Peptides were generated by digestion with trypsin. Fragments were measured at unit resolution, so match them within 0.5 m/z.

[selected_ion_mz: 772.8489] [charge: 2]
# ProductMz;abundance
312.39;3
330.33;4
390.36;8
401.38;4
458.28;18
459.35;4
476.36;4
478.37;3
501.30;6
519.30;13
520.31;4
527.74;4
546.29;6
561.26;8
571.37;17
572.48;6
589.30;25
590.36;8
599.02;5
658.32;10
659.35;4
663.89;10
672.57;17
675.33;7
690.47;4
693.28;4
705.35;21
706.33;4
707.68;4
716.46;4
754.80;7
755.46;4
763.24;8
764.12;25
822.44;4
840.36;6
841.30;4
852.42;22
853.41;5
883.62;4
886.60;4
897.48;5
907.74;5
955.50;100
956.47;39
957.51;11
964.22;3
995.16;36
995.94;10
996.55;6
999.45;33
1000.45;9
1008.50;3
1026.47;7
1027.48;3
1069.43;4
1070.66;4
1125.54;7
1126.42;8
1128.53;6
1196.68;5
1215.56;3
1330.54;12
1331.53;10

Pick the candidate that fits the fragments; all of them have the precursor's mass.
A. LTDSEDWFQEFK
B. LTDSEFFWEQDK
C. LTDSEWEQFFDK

Answer: B

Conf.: 99%
Annotated peaks: [(390.36, "y3"), (519.30, "y4"), (705.35, "y5"), (852.42, "y6"), (999.45, "y7"), (1128.53, "y8"), (1215.56, "y9"), (1330.54, "y10"), (716.46, "y11++"), (330.33, "b3"), (546.29, "b5"), (693.28, "b6"), (840.36, "b7"), (1026.47, "b8"), (501.30, "y4-H2O"), (675.33, "b6-H2O"), (822.44, "b7-H2O"), (1008.50, "b8-H2O"), (764.12, "p-H2O++"), (520.31, "y4 M+1"), (706.33, "y5 M+1"), (841.30, "b7 M+1"), (853.41, "y6 M+1"), (1000.45, "y7 M+1"), (1027.48, "b8 M+1"), (1331.53, "y10 M+1")]